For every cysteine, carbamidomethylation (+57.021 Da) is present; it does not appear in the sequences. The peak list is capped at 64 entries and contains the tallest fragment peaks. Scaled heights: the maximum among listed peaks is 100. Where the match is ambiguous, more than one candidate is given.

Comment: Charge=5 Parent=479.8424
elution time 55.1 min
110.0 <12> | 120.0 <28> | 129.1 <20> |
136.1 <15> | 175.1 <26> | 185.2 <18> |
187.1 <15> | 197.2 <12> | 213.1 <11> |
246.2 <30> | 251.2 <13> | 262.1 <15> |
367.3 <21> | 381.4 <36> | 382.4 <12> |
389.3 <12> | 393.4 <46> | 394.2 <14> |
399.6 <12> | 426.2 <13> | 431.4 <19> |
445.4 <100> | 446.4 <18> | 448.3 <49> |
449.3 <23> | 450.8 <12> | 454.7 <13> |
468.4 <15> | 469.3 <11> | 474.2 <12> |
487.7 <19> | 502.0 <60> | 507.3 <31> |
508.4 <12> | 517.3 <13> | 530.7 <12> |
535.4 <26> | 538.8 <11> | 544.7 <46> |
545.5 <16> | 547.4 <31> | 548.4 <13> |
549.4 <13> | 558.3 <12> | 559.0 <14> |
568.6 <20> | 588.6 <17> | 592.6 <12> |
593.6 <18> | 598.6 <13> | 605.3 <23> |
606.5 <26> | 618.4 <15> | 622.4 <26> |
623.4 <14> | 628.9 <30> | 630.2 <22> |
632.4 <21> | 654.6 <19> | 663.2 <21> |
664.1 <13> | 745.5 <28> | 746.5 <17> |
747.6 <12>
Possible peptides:
1. HLFHPEQLISGKEDAANN(+0.98)FAR (prob. 70%)
2. HLFHPEQLISGKEDAAN(+0.98)NFAR (prob. 25%)
Source protein: Tubulin alpha chain (P10873); Position in protein: 85-105; Taxon: Toxoplasma gondii; Neutral mass: 2394.176 Da
Marked peaks (best match):
ion	m/z
y1	175.1
y2	246.2
y3	393.4
y5	622.4
b2	251.2
b4	535.4
b5	632.4
b6++	381.4
b7++	445.4
b8++	502.0
b14+++	544.7
y5-NH3	605.3
b4-H2O	517.3
a4	507.3
y3 13C	394.2
y5 13C	623.4

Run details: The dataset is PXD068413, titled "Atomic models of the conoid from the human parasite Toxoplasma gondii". Taxon: Toxoplasma gondii. The proteins were cleaved with trypsin. Mass spectrometer used: Orbitrap Eclipse. Fragment masses are of low resolution, good to about 0.5 m/z.